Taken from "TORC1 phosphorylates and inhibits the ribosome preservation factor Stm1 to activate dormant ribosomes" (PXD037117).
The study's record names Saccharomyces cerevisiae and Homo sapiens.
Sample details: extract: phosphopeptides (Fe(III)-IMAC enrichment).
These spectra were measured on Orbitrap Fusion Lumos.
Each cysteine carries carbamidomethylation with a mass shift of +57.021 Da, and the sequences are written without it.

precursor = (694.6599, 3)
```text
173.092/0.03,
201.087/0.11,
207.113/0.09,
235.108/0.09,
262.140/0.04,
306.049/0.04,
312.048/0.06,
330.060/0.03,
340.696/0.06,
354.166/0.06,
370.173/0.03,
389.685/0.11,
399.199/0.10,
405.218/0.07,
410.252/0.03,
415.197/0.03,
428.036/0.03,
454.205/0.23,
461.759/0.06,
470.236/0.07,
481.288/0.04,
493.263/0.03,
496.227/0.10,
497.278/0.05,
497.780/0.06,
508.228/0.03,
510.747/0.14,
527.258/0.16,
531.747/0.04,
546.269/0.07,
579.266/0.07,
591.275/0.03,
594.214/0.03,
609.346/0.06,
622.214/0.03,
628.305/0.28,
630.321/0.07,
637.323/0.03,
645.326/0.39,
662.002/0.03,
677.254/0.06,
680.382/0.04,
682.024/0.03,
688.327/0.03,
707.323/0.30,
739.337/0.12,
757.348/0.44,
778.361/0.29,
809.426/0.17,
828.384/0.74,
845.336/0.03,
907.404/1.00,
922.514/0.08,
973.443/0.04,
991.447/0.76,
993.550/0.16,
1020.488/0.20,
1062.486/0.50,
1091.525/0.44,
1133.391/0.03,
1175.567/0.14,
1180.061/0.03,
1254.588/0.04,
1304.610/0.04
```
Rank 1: RLS(ph)AAQAELAYAETGAHDK
Estimated confidence: confident
Mods: phosphorylation on S3; Molecular formula: C85H137N26O33P; Monoisotopic mass: 2080.9579 Da; Share of listed intensity explained: 89%; Neutral mass: 2080.958 Da
Marked peaks: b8 = 907.404; y9 = 991.447; y8 = 828.384; y10 = 1062.486; b10 = 1091.525; y7 = 757.348; b6 = 707.323; b7 = 778.361; y6 = 628.305; b8 2+ = 454.205; b9 = 1020.488; b8-H3PO4 = 809.426; y5 = 527.258; b10-H3PO4 = 993.550; y11 = 1175.567; b9 2+ = 510.747; y7-H2O = 739.337; b7 2+ = 389.685; internal AE = 201.087; y9 2+ = 496.227; y3 = 399.199; internal AY-CO = 207.113; internal AY = 235.108; b9-H3PO4 = 922.514; b10 2+ = 546.269; b8-H3PO4 2+ = 405.218; b5 = 579.266; y4 = 470.236; b9-H3PO4 2+ = 461.759; b7-H3PO4 2+ = 340.696; b6 2+ = 354.166; b6-H3PO4 = 609.346; b10-H3PO4 2+ iso1 = 497.780; b10-H3PO4 2+ = 497.278; y10 2+ = 531.747; y2 = 262.140; b5-H3PO4 = 481.288; b7-H3PO4 = 680.382; y9-H2O = 973.443; b11 = 1254.588; y12 = 1304.610; b4-H3PO4 = 410.252; p-H3PO4 3+ = 662.002; b4 = 508.228; y7-H2O 2+ = 370.173; y13 2+ = 688.327; internal AE-CO = 173.092